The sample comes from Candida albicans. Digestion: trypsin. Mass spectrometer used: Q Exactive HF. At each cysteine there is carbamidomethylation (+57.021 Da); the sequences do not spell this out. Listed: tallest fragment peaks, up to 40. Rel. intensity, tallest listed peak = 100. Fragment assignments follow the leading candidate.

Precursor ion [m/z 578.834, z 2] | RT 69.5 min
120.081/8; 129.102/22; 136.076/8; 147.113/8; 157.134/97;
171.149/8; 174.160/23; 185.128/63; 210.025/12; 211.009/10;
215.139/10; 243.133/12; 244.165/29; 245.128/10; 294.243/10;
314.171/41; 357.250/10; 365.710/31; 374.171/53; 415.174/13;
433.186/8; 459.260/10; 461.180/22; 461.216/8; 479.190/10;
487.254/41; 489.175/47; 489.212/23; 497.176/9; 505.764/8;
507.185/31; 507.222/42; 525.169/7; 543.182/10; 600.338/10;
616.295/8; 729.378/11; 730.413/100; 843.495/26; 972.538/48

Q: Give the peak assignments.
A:
y1 +K	147.113
y2 +P	244.165
y3 +I	357.250
y6 +PFE	730.413
y6(2+)	365.710
y7 +L	843.495
y8 +E	972.538
b2 +AI	185.128
b3 +E	314.171
y1-18	129.102
a2	157.134
int. IE-28	215.139
int. IE	243.133
int. PF	245.128
int. PFE	374.171
int. ELPF	487.254
immonium F	120.081

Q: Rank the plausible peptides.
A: AIELPFEIPK [confident, 99%]